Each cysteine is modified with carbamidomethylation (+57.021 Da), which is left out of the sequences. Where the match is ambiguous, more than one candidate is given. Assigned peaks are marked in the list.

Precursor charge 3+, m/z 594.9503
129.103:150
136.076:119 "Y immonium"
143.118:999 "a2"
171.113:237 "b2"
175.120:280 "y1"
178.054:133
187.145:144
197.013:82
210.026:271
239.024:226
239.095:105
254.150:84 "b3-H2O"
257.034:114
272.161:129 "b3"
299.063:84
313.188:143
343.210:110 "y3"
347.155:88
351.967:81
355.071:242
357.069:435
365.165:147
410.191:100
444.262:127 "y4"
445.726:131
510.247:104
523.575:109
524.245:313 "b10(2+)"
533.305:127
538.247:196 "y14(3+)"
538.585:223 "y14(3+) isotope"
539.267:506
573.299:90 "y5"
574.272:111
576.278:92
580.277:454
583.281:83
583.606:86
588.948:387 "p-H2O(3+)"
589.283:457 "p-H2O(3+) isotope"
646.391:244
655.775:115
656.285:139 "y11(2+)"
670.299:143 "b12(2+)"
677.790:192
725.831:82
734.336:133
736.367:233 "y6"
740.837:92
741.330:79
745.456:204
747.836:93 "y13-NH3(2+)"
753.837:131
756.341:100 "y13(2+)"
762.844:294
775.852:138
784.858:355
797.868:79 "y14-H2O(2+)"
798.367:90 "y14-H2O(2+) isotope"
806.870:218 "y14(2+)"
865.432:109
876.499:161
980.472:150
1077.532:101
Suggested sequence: GITISTAHVEYETPAR + a calcium ion in place of two protons (+37.947 Da) (site open), 0.90
Observed mass: 1781.829 Da

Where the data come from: Proteins were cut into peptides with trypsin. The instrument was Q Exactive.